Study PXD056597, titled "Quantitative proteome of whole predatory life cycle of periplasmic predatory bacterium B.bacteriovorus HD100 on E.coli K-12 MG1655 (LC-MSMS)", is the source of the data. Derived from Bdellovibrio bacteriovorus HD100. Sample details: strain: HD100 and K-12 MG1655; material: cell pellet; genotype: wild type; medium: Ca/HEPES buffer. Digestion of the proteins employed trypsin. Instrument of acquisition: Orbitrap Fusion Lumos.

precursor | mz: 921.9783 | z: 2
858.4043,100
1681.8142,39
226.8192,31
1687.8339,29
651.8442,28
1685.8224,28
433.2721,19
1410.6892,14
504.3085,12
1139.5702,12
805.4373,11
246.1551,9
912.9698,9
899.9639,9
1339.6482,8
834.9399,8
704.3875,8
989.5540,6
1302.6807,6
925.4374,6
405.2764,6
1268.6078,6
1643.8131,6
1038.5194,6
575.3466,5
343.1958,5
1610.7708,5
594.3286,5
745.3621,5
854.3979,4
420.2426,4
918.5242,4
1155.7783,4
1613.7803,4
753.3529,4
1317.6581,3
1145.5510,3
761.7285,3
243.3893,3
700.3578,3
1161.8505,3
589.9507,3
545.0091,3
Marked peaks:
246.1551  y2 +AR
753.3529  y7
854.3979  y8 +T
925.4374  y9 +A
1038.5194  y10 +L
1139.5702  y11 +T
1268.6078  y12 +E
1339.6482  y13 +A
1410.6892  y14 +A
433.2721  b1 +(+304.21)-Q
504.3085  b2 +A
575.3466  b3 +A
704.3875  b4 +E
805.4373  b5 +T
918.5242  b6 +L
989.5540  b7 +A
405.2764  a1
912.9698  precursor-H2O 2+
343.1958  internal LATG
Leading candidate: (+304.21)-QAAETLATGTGYEAR
Probability: 99%
Modifications: a TMTpro tag on the N-terminus | Chemical formula: C72[13C]7H128N20[15N]2O28 | Calculated mass: 1841.9444 Da | Error: -1.3 ppm | Matched intensity: 32% | Bond coverage: 9 of 14 | Protein: Putative carboxypeptidase (ycjI, Q6MHV8) | Organism: Bdellovibrio bacteriovorus